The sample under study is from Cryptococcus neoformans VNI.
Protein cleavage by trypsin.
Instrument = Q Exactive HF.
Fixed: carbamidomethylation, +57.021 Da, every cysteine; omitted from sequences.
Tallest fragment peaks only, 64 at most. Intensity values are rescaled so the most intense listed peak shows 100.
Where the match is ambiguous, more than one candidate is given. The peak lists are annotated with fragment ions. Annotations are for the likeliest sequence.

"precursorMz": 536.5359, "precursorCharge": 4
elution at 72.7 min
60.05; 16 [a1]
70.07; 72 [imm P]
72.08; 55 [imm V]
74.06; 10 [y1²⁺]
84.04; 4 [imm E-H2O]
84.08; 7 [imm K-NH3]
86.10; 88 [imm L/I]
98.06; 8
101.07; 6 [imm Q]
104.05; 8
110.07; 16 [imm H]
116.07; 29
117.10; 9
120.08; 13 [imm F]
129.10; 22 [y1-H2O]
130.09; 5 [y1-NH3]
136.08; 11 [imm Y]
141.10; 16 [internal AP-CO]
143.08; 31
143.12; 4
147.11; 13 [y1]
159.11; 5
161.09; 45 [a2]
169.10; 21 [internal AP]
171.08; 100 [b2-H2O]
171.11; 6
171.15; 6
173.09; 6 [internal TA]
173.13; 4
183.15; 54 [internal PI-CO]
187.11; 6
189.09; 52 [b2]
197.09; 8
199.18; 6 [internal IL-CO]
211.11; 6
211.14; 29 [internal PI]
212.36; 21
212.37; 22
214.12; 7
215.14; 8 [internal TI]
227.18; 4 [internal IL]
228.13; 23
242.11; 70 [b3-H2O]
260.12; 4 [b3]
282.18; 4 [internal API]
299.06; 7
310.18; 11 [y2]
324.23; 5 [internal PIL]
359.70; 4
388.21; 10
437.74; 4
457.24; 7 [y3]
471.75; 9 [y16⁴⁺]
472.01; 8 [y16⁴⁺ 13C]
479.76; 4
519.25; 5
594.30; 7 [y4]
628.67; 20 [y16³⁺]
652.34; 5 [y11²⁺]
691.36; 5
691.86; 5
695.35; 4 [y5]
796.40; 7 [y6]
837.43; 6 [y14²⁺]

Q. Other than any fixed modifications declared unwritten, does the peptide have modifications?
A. Negative.

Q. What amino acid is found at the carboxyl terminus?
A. Lysine, K.

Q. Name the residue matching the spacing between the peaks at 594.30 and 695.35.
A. The separation is 101.05, consistent with threonine (T) at residue mass 101.05.

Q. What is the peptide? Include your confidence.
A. STAPILEQHGVTITTHFYK [99%]